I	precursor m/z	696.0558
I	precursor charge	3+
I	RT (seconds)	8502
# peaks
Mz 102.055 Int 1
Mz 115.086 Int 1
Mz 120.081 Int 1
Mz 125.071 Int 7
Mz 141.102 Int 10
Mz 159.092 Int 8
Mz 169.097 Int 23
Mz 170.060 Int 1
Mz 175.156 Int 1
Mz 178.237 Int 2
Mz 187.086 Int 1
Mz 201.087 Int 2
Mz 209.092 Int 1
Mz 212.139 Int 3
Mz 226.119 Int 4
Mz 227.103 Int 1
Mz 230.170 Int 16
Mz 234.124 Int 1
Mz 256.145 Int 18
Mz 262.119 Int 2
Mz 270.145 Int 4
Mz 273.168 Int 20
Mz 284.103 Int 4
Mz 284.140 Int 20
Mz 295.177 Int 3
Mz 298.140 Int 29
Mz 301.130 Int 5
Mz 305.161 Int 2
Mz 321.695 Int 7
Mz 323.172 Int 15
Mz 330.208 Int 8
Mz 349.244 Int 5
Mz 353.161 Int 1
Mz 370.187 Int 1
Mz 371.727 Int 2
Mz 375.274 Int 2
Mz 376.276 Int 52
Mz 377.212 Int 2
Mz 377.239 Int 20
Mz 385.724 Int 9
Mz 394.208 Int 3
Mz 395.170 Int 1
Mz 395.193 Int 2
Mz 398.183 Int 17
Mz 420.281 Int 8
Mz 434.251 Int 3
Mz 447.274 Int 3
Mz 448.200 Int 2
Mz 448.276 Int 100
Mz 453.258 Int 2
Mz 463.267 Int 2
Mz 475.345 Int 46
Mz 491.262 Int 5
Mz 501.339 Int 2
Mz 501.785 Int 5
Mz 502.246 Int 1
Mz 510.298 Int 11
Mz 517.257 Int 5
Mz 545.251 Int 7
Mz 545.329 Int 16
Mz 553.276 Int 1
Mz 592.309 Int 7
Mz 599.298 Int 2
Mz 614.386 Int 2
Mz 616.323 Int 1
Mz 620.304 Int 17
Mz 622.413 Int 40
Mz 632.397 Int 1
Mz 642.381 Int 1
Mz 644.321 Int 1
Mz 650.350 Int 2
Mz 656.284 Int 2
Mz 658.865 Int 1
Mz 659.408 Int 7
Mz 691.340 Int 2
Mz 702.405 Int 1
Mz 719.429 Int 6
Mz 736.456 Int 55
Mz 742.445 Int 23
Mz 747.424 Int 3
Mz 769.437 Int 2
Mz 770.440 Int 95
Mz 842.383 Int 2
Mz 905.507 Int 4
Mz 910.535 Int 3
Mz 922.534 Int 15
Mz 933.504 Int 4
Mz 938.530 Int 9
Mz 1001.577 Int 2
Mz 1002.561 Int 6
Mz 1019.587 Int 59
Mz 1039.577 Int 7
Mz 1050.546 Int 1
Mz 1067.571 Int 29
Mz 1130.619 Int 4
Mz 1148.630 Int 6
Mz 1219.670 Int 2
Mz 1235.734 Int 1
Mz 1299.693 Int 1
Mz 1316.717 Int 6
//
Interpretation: (tmt)-FAPPQPAEPWNFVK(tmt)
Confidence in the match: 99%
Modifications: a TMT 6/10/11-plex tag on the N-terminus and a TMT 6/10/11-plex tag on K14
Elemental formula: C96[13C]8H150N20[15N]2O23
Mass error: +0.1 ppm
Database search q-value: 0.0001
Fragment matches:
102.06	immonium E
120.08	immonium F
141.10	internal AP-CO
159.09	immonium W
169.10	internal AP
201.09	internal AE
209.09	internal EP-H2O
226.12	internal PQ
227.10	internal EP
230.17	whole tag
234.12	internal NF-CO
256.15	internal PW-CO
262.12	internal NF
284.14	internal PW
298.14	internal PAE
301.13	internal WN
323.17	internal PPQ
349.24	a1
376.28	y1
377.24	b1
394.21	internal APPQ
395.19	internal PAEP
398.18	internal PWN
420.28	a2
448.20	internal WNF
448.28	b2
453.26	y5-NH3++
475.35	y2
491.26	internal PPQPA
501.79	y6-NH3++
510.30	y6++
545.25	internal PWNF
545.33	b3
614.39	a4
620.30	internal PPQPAE
622.41	y3
642.38	b4
644.32	internal PWNFV
650.35	y9-NH3++
658.87	y9++
719.43	y4-NH3
736.46	y4
742.45	a5
770.44	b5
905.51	y5-NH3
910.54	a7
922.53	y5
938.53	b7
1002.56	y6-NH3
1019.59	y6
1039.58	a8
1050.55	b8-NH3
1067.57	b8
1130.62	y7-H2O
1148.63	y7
1219.67	y8
1299.69	y9-NH3
1316.72	y9

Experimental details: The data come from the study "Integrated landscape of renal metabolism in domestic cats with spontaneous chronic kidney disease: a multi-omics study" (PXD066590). Taxon: Felis catus. Experimental condition: material: kidney medulla. Digested with trypsin. Data acquired on Orbitrap Fusion Lumos.